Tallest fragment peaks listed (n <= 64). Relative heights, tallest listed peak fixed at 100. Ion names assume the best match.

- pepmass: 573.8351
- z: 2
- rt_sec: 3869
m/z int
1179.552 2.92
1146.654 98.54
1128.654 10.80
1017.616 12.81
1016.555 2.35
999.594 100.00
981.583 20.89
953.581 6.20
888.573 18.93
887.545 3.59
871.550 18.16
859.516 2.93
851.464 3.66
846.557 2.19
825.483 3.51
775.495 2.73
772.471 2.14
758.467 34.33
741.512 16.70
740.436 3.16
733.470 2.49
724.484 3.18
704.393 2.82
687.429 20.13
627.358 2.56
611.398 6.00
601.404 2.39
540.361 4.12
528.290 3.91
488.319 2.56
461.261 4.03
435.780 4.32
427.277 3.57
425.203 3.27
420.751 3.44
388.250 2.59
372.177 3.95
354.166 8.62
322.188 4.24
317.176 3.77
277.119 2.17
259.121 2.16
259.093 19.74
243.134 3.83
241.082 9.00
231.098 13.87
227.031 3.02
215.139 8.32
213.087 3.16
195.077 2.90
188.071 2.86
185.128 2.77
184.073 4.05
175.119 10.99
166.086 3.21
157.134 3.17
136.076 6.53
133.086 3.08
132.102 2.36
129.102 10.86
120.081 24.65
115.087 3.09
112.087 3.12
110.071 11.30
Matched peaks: 112.087: imm. R-NH3, 120.081: imm. F, 157.134: internal-LA-CO, 166.086: y1, 185.128: internal-LA, 215.139: internal-EL-CO, 231.098: a2, 241.082: b2-H2O, 243.134: internal-EL, 259.093: b2, 322.188: y2, 354.166: b3-H2O, 372.177: b3, 388.250: y6(2+), 425.203: b4-H2O, 461.261: y3-NH3, 687.429: y5-NH3, 758.467: y6-NH3, 775.495: y6, 825.483: b7, 871.550: y7-NH3, 888.573: y7, 981.583: b8, 1017.616: y8
What it could be:
  EELALLRRF (confident, 99%)
Mods: none | Molecular formula: C52H87N15O14 | Calculated monoisotopic mass: 1145.6557 Da | Share of listed intensity explained: 40% | From protein: Tumor necrosis factor alpha-induced protein 8-like protein 1 (TNFAIP8L1, Q8WVP5) | Protein's organism: Homo sapiens | Residues whose order the peaks leave open: A4-R7

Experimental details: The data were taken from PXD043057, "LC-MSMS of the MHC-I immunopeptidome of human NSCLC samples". In terms of species, the sample is from Homo sapiens. Sample conditions: material: lung tumor tissue; clinical group: non-small cell lung carcinoma; extract: MHC class I immunoprecipitation (W6/32), eluted peptides. There was no protease digestion in this experiment. Acquisition instrument: orbitrap.